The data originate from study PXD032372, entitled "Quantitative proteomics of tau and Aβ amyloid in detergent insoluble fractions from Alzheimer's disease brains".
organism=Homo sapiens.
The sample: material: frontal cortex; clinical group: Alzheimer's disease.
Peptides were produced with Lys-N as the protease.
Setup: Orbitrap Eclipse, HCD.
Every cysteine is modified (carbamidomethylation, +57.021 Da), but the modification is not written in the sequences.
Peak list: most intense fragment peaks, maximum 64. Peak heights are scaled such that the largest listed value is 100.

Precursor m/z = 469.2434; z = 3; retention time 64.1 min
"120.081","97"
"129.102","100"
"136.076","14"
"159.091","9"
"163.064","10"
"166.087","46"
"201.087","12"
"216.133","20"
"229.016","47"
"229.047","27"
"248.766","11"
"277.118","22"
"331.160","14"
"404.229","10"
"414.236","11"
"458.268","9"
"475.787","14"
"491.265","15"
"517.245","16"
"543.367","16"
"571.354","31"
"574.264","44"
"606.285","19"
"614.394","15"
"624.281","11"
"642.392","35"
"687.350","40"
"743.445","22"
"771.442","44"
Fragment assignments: 159.091 [imm(W)] | 404.229 [y(3)] | 414.236 [b(4)] | 491.265 [y(4)] | 574.264 [b(5)] | 606.285 [y(5)] | 687.350 [b(6)]
Top hit: KAVDCLLDSKWA (99%)
Elemental formula: C62H100N16O19S
Precursor error: +0.9 ppm
Share of listed intensity explained: 19%
Source protein: Translocation protein SEC62 (SEC62, Q99442)
Residues the ladder does not order: K1-D4, K10-A12